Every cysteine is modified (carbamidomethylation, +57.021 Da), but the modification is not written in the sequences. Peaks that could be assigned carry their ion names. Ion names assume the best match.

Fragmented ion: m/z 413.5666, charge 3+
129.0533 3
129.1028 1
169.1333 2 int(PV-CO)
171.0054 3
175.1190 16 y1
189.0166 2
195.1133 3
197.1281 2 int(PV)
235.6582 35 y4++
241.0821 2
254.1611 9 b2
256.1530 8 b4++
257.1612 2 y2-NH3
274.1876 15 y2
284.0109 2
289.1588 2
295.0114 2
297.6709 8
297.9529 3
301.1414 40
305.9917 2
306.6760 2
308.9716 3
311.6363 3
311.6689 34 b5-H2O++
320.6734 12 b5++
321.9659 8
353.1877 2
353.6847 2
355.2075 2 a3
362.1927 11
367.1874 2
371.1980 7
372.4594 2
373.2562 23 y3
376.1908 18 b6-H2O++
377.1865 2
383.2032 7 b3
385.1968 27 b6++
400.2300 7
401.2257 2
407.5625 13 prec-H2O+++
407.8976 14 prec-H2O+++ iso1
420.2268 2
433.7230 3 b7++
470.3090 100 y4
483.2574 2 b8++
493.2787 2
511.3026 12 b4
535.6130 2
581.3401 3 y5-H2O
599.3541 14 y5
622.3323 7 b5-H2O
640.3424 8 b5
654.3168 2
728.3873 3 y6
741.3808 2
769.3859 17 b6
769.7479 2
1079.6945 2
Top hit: PREKEEPVVR (firm)
Calculated monoisotopic mass: 1237.6779 Da | Error: +0.1 ppm | Share of listed intensity explained: 75% | Cleavages seen: 8 of 9 | Measured neutral mass: 1237.678 Da

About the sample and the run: The sample under study is from Homo sapiens. The digestion used trypsin. Dissociation method: HCD.